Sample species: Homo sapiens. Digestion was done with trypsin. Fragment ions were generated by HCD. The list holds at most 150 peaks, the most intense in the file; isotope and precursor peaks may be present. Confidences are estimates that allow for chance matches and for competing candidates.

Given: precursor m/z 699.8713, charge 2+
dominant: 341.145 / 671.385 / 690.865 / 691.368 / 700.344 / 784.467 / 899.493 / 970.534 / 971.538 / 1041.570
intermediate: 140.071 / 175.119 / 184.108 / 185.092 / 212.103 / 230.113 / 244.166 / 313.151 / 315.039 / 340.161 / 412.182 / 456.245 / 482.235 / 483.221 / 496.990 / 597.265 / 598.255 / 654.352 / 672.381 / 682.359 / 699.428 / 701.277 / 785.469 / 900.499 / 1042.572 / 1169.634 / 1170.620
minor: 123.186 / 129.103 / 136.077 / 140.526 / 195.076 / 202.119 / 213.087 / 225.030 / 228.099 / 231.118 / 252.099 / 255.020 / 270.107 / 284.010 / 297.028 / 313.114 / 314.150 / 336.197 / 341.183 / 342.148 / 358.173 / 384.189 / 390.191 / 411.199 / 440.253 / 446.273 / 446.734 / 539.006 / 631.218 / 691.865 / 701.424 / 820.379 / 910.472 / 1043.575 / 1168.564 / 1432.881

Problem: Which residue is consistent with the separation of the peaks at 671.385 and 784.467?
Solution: That is a gap of 113.082, so it matches leucine or isoleucine (L/I) (residue mass 113.084).

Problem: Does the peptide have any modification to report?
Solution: No, none to report.

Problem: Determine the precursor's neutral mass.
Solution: That works out to 1397.728 Da: (m/z − 1.00728) × 2.

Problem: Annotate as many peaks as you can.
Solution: 175.12 (y1); 202.12 (a2); 212.10 (b2-H2O); 213.09 (b2-NH3); 230.11 (b2); 231.12 (b2 isotope); 270.11 (b3-NH3); 340.16 (b4-H2O); 341.15 (b4-NH3); 342.15 (b4-NH3 isotope); 358.17 (b4); 411.20 (b5-H2O); 412.18 (b5-NH3); 440.25 (internal-IPQT); 446.27 (y4); 482.24 (b6-H2O); 483.22 (b6-NH3); 597.27 (b7-H2O); 654.35 (y6-NH3); 671.39 (y6); 690.87 (p-H2O++); 691.37 (p-H2O++ isotope); 691.87 (p-H2O++ 2nd isotope); 784.47 (y7); 785.47 (y7 isotope); 899.49 (y8); 900.50 (y8 isotope); 970.53 (y9); 971.54 (y9 isotope); 1041.57 (y10); 1042.57 (y10 isotope); 1043.58 (y10 2nd isotope); 1169.63 (y12)

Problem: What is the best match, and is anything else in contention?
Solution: QTGAAADIPQTAVR
Match probability: 0.99